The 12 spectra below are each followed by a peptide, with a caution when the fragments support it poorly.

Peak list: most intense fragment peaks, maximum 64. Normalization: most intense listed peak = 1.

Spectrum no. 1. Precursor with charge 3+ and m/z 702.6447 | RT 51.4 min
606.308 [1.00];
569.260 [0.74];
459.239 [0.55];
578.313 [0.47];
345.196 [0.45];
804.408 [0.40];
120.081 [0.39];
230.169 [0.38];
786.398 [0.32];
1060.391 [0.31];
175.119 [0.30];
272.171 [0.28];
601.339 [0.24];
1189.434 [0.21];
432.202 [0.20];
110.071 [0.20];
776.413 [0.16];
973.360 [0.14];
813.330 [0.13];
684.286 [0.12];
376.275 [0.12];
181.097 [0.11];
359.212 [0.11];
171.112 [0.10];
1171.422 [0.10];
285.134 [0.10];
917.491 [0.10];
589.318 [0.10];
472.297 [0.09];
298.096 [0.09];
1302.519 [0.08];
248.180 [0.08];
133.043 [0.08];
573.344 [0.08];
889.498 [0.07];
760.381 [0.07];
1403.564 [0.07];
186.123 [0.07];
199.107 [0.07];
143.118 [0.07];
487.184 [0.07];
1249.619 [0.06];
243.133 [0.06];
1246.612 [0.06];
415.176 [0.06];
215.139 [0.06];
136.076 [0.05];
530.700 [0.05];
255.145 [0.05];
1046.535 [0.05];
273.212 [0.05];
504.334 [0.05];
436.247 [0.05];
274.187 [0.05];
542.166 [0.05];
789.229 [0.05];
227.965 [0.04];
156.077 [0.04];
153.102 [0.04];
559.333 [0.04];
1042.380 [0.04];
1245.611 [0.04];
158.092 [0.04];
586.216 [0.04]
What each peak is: 175.12: y1 | 272.17: y2 | 432.20: y3 | 569.26: y4 | 285.13: y4(2+) | 684.29: y5 | 813.33: y6 | 973.36: y7 | 487.18: y7(2+) | 1060.39: y8 | 530.70: y8(2+) | 1189.43: y9 | 1302.52: y10 | 1403.56: y11 | 345.20: b1 | 459.24: b2 | 606.31: b3 | 804.41: b5 | 917.49: b6 | 1046.54: b7 | 158.09: y1-17 | 255.15: y2-17 | 415.18: y3-17 | 1042.38: y8-18 | 1171.42: y9-18 | 586.22: y9-18(2+) | 786.40: b5-18 | 578.31: a3 | 776.41: a5 | 889.50: a6 | 171.11: internal PT-28 | 181.10: internal PT-18 | 199.11: internal PT | 215.14: internal TL | 243.13: internal LE | 298.10: internal HC(+57.02) | 542.17: internal C(+57.02)EDH | 110.07: Imm-H | 120.08: Imm-F | 133.04: Imm-C(cam) | 230.17: whole tag
Candidate: (+229.16)-N(+0.98)NFPTLESC(+57.02)EDHC(+57.02)PR
Confidence: 95%
Precursor error: -1.1 ppm; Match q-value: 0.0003; Source protein: Papilin (Ppn, Q868Z9); Taxon: Drosophila melanogaster

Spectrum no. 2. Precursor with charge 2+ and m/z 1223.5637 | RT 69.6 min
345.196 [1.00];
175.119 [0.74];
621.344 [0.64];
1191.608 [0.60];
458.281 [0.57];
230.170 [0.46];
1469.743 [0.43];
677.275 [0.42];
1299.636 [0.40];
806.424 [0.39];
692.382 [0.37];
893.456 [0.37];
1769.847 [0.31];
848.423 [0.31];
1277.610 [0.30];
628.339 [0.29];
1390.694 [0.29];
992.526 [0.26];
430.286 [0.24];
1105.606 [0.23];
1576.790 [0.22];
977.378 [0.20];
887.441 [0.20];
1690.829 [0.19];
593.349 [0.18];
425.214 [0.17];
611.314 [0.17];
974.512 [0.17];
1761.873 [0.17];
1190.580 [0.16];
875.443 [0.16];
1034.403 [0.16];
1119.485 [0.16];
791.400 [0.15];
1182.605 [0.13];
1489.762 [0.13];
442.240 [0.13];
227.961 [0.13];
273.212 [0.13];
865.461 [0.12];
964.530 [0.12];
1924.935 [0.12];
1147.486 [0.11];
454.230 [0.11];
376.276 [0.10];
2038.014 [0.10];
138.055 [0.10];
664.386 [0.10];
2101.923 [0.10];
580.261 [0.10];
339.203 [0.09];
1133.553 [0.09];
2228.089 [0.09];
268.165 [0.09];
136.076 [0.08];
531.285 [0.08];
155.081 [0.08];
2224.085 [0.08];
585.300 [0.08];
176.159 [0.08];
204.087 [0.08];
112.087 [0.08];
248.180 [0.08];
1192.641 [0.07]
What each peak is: 175.12: y1 | 442.24: y4 | 887.44: y9 | 1299.64: y13 | 1469.74: y15 | 1769.85: y18 | 2101.92: y21 | 345.20: b1 | 677.28: b4 | 977.38: b7 | 1034.40: b8 | 1147.49: b9 | 425.21: y4-17 | 1119.49: a9 | 112.09: Imm-R-17 | 230.17: whole tag
Candidate: (+229.16)-DGC(+57.02)DGQDGIP(+15.99)GLEGLSGMP(+15.99)GPR
Confidence: 35%

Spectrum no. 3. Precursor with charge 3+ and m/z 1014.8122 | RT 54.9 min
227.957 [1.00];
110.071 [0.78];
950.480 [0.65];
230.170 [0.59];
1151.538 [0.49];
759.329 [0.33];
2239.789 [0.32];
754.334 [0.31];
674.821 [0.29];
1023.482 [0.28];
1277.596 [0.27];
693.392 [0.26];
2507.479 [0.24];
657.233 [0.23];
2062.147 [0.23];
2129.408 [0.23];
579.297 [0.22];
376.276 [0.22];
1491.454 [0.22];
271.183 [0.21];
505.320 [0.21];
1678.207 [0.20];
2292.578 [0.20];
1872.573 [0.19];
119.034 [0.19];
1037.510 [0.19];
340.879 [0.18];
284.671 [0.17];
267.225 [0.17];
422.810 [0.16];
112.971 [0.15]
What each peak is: 376.28: y1 | 505.32: y2 | 693.39: y4 | 950.48: y6 | 1037.51: y7 | 579.30: b3 | 1023.48: b7 | 1151.54: b8 | 1277.60: y9-17 | 759.33: b11-18(2+) | 110.07: Imm-H | 230.17: whole tag
Candidate: (+229.16)-GYELSEDQHSC(+57.02)LVQESPC(+57.02)STEK(+229.16) with an M+1 precursor
Confidence: 90%
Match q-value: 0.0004

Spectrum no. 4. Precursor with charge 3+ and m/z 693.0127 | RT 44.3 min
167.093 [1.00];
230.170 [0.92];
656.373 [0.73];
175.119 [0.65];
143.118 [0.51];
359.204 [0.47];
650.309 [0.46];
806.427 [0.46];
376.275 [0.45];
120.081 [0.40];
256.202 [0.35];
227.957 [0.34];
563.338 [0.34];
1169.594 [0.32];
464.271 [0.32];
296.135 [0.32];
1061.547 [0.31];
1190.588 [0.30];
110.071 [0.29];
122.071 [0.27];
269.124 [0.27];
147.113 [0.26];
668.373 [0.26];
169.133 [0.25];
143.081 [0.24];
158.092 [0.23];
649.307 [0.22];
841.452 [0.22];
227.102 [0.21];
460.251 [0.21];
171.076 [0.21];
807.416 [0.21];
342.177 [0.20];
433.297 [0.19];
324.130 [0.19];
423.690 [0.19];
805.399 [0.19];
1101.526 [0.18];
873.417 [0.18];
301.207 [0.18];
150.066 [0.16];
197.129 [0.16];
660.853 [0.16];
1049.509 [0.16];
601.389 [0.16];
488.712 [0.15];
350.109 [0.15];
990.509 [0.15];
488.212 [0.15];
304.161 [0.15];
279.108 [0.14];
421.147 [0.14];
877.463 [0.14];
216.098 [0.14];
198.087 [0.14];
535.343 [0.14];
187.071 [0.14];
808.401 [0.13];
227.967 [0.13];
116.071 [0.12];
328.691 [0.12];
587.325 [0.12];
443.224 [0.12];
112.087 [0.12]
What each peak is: 175.12: y1 | 359.20: y3 | 460.25: y4 | 656.37: y6 | 328.69: y6(2+) | 841.45: y8 | 301.21: b1 | 464.27: b2 | 563.34: b3 | 806.43: b6 | 877.46: b7 | 1049.51: b9 | 158.09: y1-17 | 342.18: y3-17 | 443.22: y4-17 | 535.34: a3 | 112.09: Imm-R-17 | 230.17: whole tag
Candidate: (+229.16)-AYVEGGAGDGENAPVTPSR with an M+1 precursor
Confidence: 99%
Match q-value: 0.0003

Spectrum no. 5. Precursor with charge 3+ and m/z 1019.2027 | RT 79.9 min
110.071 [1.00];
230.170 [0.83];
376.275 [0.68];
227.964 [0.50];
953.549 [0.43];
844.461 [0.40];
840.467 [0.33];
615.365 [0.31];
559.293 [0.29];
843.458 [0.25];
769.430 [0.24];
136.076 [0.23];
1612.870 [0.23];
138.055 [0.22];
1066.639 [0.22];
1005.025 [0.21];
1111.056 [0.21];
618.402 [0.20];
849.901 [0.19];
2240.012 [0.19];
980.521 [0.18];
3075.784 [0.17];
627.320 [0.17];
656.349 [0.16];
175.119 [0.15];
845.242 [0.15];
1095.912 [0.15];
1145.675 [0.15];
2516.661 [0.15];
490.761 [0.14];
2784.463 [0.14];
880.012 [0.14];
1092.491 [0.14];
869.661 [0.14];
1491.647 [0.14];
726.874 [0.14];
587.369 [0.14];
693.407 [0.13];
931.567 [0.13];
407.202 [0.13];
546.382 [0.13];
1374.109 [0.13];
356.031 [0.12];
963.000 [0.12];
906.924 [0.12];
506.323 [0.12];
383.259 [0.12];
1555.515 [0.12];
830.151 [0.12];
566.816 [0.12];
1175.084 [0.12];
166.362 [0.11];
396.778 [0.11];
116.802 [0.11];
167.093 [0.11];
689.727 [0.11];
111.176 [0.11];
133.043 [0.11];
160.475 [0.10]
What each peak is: 376.28: y1 | 618.40: y3 | 931.57: y6 | 615.37: b4 | 843.46: b6 | 980.52: b7 | 490.76: b7(2+) | 627.32: b9(2+) | 726.87: b11(2+) | 587.37: a4 | 110.07: Imm-H | 133.04: Imm-C(cam) | 230.17: whole tag | 844.46: b6 isotope
Candidate: (+229.16)-NGLTPMHLC(+57.02)AQEDNVNVAEILEK(+229.16) with an M+2 precursor
Confidence: 85%
Next best: (+229.16)-NGLTPMHLC(+57.02)AQEDNVN(+0.98)VAEILEK(+229.16) with an M+1 precursor - 5%
The 1 Da shift has two readings: isotope or deamidation.
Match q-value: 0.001; Source protein: Ankyrin 2, isoform U (Ank2, M9MRX4); Taxon: Drosophila melanogaster

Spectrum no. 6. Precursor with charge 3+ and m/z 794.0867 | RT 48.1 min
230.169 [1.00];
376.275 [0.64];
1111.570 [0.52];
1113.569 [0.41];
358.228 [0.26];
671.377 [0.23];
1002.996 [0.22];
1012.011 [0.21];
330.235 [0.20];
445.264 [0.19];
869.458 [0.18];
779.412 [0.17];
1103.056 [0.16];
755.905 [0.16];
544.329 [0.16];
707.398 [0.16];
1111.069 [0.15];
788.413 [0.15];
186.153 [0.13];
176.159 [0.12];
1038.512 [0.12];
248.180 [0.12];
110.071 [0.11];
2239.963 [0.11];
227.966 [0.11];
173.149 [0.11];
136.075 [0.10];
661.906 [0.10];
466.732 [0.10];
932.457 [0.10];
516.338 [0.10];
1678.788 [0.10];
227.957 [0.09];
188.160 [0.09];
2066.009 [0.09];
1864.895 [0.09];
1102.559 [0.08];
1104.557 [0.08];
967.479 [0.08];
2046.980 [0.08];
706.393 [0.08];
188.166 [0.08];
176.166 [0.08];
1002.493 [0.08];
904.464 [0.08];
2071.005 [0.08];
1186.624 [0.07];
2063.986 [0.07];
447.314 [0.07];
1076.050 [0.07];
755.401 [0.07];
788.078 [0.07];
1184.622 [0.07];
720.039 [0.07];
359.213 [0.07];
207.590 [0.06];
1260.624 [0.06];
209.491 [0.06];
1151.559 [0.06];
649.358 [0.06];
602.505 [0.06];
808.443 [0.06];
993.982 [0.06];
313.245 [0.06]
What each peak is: 376.28: y1 | 706.39: y4 | 869.46: y5 | 671.38: y7(2+) | 358.23: b1 | 445.26: b2 | 544.33: b3 | 707.40: b4 | 808.44: b5 | 755.40: b9(2+) | 1002.49: y13-17(2+) | 904.46: b6-18 | 330.24: a1 | 516.34: a3 | 136.08: Imm-Y | 230.17: whole tag | 755.91: b9(2+) isotope | 1003.00: y13-17(2+) isotope
Candidate: (+229.16)-QSVYTNDK(+229.16)DYTNDK(+229.16) with an M+2 precursor
Confidence: 85%
Next best: (+229.16)-QSVYTN(+0.98)DK(+229.16)DYTNDK(+229.16) with an M+1 precursor - 10%
The 1 Da shift has two readings: isotope or deamidation.
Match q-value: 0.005; Source protein: Aminopeptidase (CG5839, Q8MRN5); Taxon: Drosophila melanogaster

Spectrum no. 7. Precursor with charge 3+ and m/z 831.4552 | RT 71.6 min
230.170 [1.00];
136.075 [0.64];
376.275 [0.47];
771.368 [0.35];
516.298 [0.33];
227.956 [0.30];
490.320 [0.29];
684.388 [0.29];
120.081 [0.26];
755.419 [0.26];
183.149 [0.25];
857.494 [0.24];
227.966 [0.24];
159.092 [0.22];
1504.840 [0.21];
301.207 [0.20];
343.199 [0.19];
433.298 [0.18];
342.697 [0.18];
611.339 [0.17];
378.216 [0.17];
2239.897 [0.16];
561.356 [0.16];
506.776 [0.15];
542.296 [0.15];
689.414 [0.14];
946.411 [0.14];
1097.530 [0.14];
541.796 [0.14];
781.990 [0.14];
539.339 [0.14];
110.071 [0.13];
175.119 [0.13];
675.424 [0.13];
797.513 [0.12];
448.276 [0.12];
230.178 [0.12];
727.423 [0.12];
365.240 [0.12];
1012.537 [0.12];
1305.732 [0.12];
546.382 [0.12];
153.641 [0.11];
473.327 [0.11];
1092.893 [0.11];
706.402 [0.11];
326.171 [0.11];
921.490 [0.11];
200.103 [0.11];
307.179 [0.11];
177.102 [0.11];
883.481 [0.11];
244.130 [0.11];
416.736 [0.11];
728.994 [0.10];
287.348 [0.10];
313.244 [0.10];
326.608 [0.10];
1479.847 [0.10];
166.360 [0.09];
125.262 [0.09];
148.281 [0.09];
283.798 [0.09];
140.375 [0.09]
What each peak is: 376.28: y1 | 539.34: y2 | 301.21: b1 | 516.30: b3 | 684.39: b5 | 755.42: b6 | 883.48: b7 | 1012.54: b8 | 136.08: Imm-Y | 230.17: whole tag
Candidate: (+229.16)-ATNPAAQQ(+0.98)AVLDLTSNQYK(+229.16)
Confidence: 35%
Next best: (+229.16)-ATNPAAQQAVLDLTSNQYK(+229.16) with an M+1 precursor - 20%; (+229.16)-ATNPAAQQAVLDLTSN(+0.98)QYK(+229.16) - 20%; (+229.16)-ATNPAAQQAVLDLTSNQ(+0.98)YK(+229.16) - 15%
The 1 Da shift has two readings: isotope or deamidation.
Source protein: Nuclear pore complex protein Nup98-Nup96 (Nup98-96, Q9VCH5); Taxon: Drosophila melanogaster

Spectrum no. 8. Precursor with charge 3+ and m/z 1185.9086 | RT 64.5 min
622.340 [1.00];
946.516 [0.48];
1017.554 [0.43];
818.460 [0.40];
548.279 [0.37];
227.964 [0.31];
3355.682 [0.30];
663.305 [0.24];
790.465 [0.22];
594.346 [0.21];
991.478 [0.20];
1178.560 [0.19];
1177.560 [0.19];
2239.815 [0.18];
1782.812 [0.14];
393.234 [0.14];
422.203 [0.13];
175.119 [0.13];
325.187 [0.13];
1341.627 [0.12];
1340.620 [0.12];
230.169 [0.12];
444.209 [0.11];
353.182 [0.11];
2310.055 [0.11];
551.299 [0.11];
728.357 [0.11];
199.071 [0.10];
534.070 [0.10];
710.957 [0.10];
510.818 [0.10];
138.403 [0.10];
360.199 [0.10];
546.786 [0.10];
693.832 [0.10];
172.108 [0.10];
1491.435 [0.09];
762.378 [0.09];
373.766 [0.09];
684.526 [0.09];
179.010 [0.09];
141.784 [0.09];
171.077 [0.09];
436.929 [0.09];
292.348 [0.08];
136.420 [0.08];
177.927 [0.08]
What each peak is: 175.12: y1 | 548.28: y5 | 663.31: y6 | 762.38: y7 | 991.48: y9 | 1177.56: y10 | 1340.62: y11 | 393.23: b1 | 551.30: b3 | 622.34: b4 | 818.46: b6 | 946.52: b7 | 1017.55: b8 | 594.35: a4 | 790.47: a6 | 325.19: internal PVQ | 353.18: internal PPGT | 444.21: internal TQVD | 230.17: whole tag | 1178.56: y10 isotope | 1341.63: y11 isotope
Candidate: (+229.16)-YTGAPVQAPPGTSTQSPSEQYWTQVDTQGSR with an M+2 precursor
Confidence: 85%
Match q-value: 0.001; Source protein: Probable histone-arginine methyltransferase CARMER (Art4, Q9VH48); Taxon: Drosophila melanogaster

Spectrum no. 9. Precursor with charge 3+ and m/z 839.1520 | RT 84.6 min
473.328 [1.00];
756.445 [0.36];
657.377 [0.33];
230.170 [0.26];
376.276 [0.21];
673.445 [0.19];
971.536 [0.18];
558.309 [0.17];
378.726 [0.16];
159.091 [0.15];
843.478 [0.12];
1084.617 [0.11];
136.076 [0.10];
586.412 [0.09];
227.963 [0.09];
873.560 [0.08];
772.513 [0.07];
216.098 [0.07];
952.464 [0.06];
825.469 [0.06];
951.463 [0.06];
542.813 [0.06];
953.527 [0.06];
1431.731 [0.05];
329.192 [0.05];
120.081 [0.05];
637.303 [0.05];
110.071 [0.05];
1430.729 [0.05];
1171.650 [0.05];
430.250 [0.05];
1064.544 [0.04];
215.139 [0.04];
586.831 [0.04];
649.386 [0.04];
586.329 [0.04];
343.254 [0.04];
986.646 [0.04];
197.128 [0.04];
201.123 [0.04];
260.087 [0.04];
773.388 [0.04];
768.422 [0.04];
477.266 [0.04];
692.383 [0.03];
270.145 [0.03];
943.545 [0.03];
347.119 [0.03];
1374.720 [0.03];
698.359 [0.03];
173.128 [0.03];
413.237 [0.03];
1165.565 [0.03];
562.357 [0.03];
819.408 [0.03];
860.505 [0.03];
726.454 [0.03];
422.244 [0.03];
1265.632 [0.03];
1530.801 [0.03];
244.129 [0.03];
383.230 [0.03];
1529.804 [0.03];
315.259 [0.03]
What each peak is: 376.28: y1 | 473.33: y2 | 586.41: y3 | 673.45: y4 | 772.51: y5 | 873.56: y6 | 986.65: y7 | 430.25: b2 | 558.31: b3 | 657.38: b4 | 756.45: b5 | 843.48: b6 | 971.54: b7 | 1084.62: b8 | 1171.65: b9 | 1430.73: b12 | 1529.80: b13 | 825.47: b6-18 | 953.53: b7-18 | 943.55: a7 | 173.13: internal LS-28 | 197.13: internal LT-18 | 201.12: internal LS | 215.14: internal LT | 216.10: internal SQ | 260.09: internal SDG | 347.12: internal SSDG | 230.17: whole tag | 1431.73: b12 isotope | 1530.80: b13 isotope
Candidate: (+229.16)-AEQVVSQLSSDGVLTVSIPK(+229.16)
Confidence: 99%
Precursor error: +1.2 ppm; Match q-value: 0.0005; Source protein: Heat shock protein 26 (Hsp26, P02517); Taxon: Drosophila melanogaster

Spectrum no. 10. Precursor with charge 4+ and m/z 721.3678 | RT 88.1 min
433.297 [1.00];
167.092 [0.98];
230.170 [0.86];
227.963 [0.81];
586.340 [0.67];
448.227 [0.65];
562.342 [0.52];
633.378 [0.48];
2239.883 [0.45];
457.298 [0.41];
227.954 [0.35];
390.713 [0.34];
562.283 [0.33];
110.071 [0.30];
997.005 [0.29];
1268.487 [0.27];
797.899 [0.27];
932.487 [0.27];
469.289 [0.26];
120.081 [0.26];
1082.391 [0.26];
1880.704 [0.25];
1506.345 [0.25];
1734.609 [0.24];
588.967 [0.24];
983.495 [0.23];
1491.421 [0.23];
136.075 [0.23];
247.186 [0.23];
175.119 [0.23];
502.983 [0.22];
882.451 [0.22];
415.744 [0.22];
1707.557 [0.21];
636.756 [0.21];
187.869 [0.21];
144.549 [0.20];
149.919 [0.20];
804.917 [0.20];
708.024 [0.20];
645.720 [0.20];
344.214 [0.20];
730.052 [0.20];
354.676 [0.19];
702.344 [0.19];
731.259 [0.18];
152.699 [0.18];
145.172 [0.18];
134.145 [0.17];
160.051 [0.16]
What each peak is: 433.30: y2 | 562.34: y3 | 633.38: y4 | 344.21: b1 | 457.30: b2 | 586.34: b3 | 390.71: b4(2+) | 448.23: b5(2+) | 562.28: b7(2+) | 882.45: b12(2+) | 110.07: Imm-H | 230.17: whole tag
Candidate: (+229.16)-NLEH(+57.02)DLDNLREQVEEEAEGK(+229.16)
Confidence: 75%

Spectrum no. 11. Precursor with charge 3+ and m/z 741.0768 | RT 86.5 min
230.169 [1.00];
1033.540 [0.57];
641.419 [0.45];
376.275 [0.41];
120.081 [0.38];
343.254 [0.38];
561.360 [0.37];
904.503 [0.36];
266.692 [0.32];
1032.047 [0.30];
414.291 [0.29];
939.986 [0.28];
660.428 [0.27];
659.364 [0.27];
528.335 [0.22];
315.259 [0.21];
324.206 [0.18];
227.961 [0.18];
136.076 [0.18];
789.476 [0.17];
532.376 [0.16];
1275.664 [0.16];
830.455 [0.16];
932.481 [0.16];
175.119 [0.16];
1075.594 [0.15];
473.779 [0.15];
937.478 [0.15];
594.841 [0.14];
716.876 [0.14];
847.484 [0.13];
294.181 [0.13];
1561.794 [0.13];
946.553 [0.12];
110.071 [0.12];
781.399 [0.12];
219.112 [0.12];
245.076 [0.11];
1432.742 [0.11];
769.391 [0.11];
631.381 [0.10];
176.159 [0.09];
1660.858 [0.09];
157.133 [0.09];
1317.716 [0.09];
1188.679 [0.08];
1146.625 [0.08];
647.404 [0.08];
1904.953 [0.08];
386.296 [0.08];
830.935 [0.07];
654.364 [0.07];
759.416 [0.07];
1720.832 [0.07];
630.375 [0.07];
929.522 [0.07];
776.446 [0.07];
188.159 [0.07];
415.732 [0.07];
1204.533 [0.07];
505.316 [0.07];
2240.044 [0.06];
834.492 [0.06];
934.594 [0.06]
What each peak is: -
Candidate: none found

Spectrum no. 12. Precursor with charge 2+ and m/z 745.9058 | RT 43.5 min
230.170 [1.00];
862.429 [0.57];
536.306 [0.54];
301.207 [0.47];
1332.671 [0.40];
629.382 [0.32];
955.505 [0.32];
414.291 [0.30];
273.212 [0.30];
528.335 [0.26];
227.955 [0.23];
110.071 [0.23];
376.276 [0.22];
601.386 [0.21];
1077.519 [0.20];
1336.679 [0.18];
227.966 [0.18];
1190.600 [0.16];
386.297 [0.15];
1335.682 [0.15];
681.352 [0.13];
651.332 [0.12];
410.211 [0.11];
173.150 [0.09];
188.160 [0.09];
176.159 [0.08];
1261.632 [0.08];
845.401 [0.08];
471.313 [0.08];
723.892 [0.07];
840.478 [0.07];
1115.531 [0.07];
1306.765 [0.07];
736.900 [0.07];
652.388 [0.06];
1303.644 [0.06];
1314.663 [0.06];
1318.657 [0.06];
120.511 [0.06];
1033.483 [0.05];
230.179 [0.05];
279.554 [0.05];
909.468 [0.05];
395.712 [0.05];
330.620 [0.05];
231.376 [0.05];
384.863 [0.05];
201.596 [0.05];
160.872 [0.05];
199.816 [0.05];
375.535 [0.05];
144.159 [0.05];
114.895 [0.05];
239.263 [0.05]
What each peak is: 376.28: y1 | 536.31: y2 | 651.33: y3 | 862.43: y5 | 1077.52: y8 | 1190.60: y9 | 301.21: b1 | 414.29: b2 | 471.31: b3 | 528.34: b4 | 629.38: b5 | 840.48: b7 | 955.51: b8 | 1115.53: b9 | 845.40: y5-17 | 273.21: a1 | 386.30: a2 | 601.39: a5 | 736.90: prec-18(2+) | 230.17: whole tag
Candidate: (+229.16)-ALGGTPNDC(+57.02)K(+229.16)
Confidence: 99%
Precursor error: +0.4 ppm; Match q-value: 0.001; Source protein: Laminin subunit gamma-1 (LanB2, P15215); Taxon: Drosophila melanogaster

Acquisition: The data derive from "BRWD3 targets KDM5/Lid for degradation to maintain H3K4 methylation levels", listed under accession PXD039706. Source organism: Drosophila melanogaster. Experimental condition: material: embryos; time: 18-24 h after egg laying; extract: anti-HA immunoprecipitation; mixed conditions: BRWD3-HA IP and Oregon-R control IP, 3 replicates each. Proteins were cut into peptides with trypsin. MS2 spectra: HCD, acquired on Orbitrap Fusion.